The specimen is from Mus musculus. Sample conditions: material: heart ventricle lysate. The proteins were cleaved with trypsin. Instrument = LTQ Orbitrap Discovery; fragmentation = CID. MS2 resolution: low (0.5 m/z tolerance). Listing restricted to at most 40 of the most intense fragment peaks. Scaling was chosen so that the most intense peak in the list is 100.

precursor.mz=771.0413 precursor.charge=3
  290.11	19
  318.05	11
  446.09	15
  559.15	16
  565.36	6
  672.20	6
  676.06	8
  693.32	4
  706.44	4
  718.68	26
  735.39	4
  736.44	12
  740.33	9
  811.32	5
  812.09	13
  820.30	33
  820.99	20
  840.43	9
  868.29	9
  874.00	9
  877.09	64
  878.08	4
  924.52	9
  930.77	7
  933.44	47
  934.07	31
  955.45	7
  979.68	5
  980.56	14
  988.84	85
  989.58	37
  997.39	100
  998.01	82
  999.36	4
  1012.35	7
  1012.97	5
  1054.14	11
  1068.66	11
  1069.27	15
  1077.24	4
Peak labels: 290.11 [a2], 318.05 [b2], 446.09 [b3], 559.15 [b4], 565.36 [y4], 672.20 [b5], 693.32 [y5], 736.44 [b12++], 740.33 [y12++], 811.32 [y13-H2O++], 820.30 [y13++], 840.43 [y6], 868.29 [y14-NH3++ or y14-H2O++], 874.00 [b14++], 877.09 [y14++], 924.52 [y15-H2O++], 930.77 [b15++], 933.44 [y15++], 955.45 [y7], 997.39 [y16++], 1012.35 [b16++], 1054.14 [y17++], 1069.27 [b17++]
Putative IDs:
#1 (+57.02)-FLQLLC(+57.02)EGHNSDFQNYLR - strong
PTMs: carbamidomethylation on the N-terminus and carbamidomethylation on C6
Chemical formula: C102H151N29O31S
Calculated mass: 2310.0852 Da
Matched intensity: 55%
Bonds covered: 13 of 17
Source protein: Ryanodine receptor 2 (Ryr2, E9Q401)
Position in protein: 3841-3858
Species: Mus musculus
Residues the ladder does not order: E7-S11